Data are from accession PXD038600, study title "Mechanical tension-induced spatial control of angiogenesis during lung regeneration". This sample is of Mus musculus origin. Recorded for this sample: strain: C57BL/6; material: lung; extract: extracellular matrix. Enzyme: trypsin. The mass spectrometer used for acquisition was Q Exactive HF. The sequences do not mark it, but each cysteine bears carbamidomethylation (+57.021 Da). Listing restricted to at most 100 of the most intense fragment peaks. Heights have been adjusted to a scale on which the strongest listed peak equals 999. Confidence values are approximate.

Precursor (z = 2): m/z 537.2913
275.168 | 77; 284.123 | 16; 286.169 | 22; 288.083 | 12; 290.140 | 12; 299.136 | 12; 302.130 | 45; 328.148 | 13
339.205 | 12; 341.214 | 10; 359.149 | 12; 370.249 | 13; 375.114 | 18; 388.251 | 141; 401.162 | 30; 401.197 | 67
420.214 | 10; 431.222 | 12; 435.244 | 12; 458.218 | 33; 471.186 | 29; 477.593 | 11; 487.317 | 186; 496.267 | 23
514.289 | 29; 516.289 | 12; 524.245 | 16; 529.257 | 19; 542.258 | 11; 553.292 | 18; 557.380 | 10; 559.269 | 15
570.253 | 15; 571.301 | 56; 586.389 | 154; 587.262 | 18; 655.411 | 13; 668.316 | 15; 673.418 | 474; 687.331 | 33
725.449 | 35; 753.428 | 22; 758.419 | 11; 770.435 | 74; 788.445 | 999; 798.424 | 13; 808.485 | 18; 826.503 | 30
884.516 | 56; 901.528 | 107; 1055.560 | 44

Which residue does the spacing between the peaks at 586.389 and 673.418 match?
The gap comes to 87.029. The residue that fits is serine (S), residue mass 87.032.

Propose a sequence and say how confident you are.
GDIDSVVIGAK
Chance of being right: 99%

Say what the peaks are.
275.168 y3, 388.251 y4, 487.317 y5, 586.389 y6, 673.418 y7, 788.445 y8, 901.528 y9, 401.162 b4, 587.262 b6, 655.411 y7-H2O, 770.435 y8-H2O, 668.316 b7-H2O, 559.269 a6, 284.123 int. DSV-H2O, 302.130 int. DSV, 341.214 int. VIGA, 401.197 int. DSVV

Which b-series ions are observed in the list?
b4 and b6.